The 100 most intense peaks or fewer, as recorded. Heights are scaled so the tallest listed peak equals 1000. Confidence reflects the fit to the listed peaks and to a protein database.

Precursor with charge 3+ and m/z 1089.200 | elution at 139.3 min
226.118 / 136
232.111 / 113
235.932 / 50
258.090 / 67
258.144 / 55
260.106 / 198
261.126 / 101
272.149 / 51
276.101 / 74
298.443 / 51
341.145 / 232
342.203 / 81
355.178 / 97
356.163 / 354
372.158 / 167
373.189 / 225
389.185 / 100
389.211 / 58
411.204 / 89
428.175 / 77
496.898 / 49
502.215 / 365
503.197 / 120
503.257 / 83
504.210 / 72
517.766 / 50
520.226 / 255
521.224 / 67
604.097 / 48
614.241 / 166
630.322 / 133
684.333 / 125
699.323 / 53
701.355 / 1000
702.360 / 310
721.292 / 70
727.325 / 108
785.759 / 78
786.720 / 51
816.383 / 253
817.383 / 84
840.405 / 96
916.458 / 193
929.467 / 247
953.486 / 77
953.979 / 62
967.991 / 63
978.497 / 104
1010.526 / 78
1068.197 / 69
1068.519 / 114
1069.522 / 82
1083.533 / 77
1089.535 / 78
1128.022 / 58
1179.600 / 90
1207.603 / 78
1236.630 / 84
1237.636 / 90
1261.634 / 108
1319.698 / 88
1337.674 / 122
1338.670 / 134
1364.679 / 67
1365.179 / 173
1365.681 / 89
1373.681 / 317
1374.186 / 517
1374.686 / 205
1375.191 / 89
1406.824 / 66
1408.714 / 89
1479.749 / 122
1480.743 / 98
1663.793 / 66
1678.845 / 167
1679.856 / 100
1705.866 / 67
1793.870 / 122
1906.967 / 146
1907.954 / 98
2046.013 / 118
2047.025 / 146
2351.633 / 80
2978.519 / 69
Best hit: QMLM[+15.9949]PQDSADLLLDAQAATGHIIDPTNNQK 80% or QM[+15.9949]LMPQDSADLLLDAQAATGHIIDPTNNQK 20%
Source protein: Desmoplakin b (LOC115591463, A0A671W225)
Fragment annotation under the best match:
ion	m/z
y6	701.355
y26^2 M+1	1374.186
b4-H2O	502.215
b3-NH3	356.163
y26^2	1373.681
y6 M+1	702.360
b4	520.226
y7	816.383
y8	929.467
internal-PQD	341.145
b3	373.189
y26^2 M+2	1374.686
b2	260.106
y26-NH3^2	1365.179
y16	1678.845
internal-PQDSAD	614.241
y18	1906.967
internal-PQ	226.118
y12 M+1	1338.670
y6-NH3	684.333
y14	1479.749
y17	1793.870
y12	1337.674
b4-NH3	503.197
a2	232.111
b6-H2O	727.325
internal-LM[+15.9949]	261.126
y16 M+1	1679.856
y14 M+1	1480.743
b3-H2O	355.178
y11 M+1	1237.636
y10	1179.600
y26^2 M+3	1375.191
y13	1408.714
y26-NH3^2 M+1	1365.681
y7 M+1	817.383
y11	1236.630
y4	503.257
internal-DLL	342.203
y19^2	1010.526
internal-PQDS	428.175
b4 M+1	521.224
y26-H2O^2	1364.679
y3	389.211
y2-NH3	258.144

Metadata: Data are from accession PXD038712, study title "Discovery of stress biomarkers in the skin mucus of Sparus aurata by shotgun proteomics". Sample source (organism): Sparus aurata. Conditions of this sample: material: skin mucus; treatment: hypoxia. The digestion used trypsin. What were the spectra measured on? Q Exactive.